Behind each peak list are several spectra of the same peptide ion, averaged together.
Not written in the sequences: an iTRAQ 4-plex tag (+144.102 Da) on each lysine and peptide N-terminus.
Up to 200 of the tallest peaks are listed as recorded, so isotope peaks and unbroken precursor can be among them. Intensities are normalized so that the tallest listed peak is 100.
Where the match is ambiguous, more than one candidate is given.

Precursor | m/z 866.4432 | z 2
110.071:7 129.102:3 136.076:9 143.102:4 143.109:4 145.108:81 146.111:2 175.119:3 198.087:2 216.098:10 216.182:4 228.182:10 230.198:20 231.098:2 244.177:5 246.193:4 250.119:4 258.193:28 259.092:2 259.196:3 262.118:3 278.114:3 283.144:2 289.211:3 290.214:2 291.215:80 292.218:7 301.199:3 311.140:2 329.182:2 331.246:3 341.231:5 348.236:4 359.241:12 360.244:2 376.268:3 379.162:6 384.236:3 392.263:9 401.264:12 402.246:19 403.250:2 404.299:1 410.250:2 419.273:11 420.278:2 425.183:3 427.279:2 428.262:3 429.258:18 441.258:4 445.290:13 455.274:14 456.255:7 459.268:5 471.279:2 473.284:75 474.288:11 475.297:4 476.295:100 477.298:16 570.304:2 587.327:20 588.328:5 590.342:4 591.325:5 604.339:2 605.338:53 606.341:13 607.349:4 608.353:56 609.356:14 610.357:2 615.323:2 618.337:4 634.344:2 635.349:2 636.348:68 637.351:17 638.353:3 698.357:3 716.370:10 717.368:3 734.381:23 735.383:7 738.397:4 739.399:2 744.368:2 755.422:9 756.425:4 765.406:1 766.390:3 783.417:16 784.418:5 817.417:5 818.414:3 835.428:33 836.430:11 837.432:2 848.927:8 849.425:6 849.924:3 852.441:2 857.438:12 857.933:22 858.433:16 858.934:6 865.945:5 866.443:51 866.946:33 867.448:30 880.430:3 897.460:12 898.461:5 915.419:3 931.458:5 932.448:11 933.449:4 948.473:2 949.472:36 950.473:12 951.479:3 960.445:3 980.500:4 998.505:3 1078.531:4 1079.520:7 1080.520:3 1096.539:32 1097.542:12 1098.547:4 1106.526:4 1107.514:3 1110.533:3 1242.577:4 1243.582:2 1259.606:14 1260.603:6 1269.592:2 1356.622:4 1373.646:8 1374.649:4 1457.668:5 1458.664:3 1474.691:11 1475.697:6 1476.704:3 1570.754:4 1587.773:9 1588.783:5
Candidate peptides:
- LTNYFNTEEGQK: secure
Mods: only the fixed ones | Elemental formula: C71[13C]6H118N18[15N]2O25 | Calculated monoisotopic mass: 1730.8719 Da
Annotation: y3 at 476.295; whole tag at 145.108; y1 at 291.215; b3 at 473.284; b4 at 636.348; a4 at 608.353; y4 at 605.338; precursor²⁺ at 866.443; y7 at 949.472; precursor²⁺ iso1 at 866.946; y6 at 835.428; y8 at 1096.539; precursor²⁺ iso2 at 867.448; b1 at 258.193; y5 at 734.381; precursor-NH3²⁺ at 857.933; y4-H2O at 587.327; a1 at 230.198; y2-NH3 at 402.246; b4 iso1 at 637.351; precursor-NH3²⁺ iso1 at 858.433; y3 iso1 at 477.298; b5 at 783.417; y9 at 1259.606; b3-H2O at 455.274; a4 iso1 at 609.356; a3 at 445.290; y4 iso1 at 606.341; y8 iso1 at 1097.542; precursor-H2O²⁺ at 857.438; b6 at 897.460; y2-H2O at 401.264; y7 iso1 at 950.473; b2 at 359.241; y6 iso1 at 836.430; y11 at 1474.691; y2 at 419.273; b3 iso1 at 474.288; y7-NH3 at 932.448; internal TN at 216.098; y5-H2O at 716.370; imm Y at 136.076; a5 at 755.422; y10 at 1373.646; y5 iso1 at 735.383; b3-NH3 at 456.255; y1 iso1 at 292.218; y8-NH3 at 1079.520; y11 iso1 at 1475.697; y9 iso1 at 1260.603; precursor-NH3²⁺ iso2 at 858.934; internal TNY at 379.162; y6-H2O at 817.417; y7-H2O at 931.458; y3-NH3 at 459.268; y4-H2O iso1 at 588.328; b6 iso1 at 898.461; b5 iso1 at 784.418; y11-NH3 at 1457.668; b2-H2O at 341.231; y8-H2O at 1078.531; b3 iso2 at 475.297; y10-NH3 at 1356.622; internal NY-CO at 250.119; b4-H2O at 618.337; y7-NH3 iso1 at 933.449; y10 iso1 at 1374.649; y4 iso2 at 607.349; b7-H2O at 980.500; y8 iso2 at 1098.547; a5 iso1 at 756.425; y9-NH3 at 1242.577; internal NYF at 425.183; y8-NH3 iso1 at 1080.520; b6-NH3 at 880.430; y11-NH3 iso1 at 1458.664; a2 at 331.246; b7 at 998.505; y11 iso2 at 1476.704; y5-H2O iso1 at 717.368; internal NY at 278.114; y6-H2O iso1 at 818.414; b5-NH3 at 766.390; y7 iso2 at 951.479; b4 iso2 at 638.353; b1 iso1 at 259.196; internal FN at 262.118; b8-NH3 at 1110.533; internal TE at 231.098; internal TN-H2O at 198.087; whole tag iso1 at 146.111; y2-NH3 iso1 at 403.250; internal YF-CO at 283.144; b2 iso1 at 360.244; a4 iso2 at 610.357; y2 iso1 at 420.278; y9-NH3 iso1 at 1243.582; y6 iso2 at 837.432; internal EE at 259.092; internal YF at 311.140; b5-H2O at 765.406

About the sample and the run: The sample under study is from Plasmodium falciparum. MS/MS fragmentation: HCD.